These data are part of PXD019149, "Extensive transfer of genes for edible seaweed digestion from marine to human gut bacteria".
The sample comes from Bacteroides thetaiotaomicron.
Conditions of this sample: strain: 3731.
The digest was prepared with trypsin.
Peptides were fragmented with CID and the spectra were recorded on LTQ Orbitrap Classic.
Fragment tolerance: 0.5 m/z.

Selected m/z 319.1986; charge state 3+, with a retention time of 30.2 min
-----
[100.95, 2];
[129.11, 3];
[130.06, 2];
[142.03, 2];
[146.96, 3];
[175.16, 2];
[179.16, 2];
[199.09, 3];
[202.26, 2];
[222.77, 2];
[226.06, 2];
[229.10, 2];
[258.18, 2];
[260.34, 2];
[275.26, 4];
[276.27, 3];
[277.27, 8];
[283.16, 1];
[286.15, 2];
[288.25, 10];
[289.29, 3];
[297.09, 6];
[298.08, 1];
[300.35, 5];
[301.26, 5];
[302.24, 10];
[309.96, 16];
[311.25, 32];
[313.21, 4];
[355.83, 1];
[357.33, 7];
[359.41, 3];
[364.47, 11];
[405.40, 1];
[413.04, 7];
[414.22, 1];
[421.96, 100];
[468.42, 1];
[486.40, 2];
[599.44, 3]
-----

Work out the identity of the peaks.
y1-H2O at 129.11, y6++ at 364.47, y7++ at 421.96, y4 at 486.40

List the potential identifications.
IDKIEPLK
Probability correct: 99%

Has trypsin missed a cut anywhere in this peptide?
1, namely after K3.

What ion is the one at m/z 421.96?
What appears at m/z 421.96 is y7++, namely the last 7 residues (DKIEPLK), charge 2+.

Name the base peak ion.
m/z 421.96 is due to y7++, that is, the last 7 residues (DKIEPLK), charge 2+.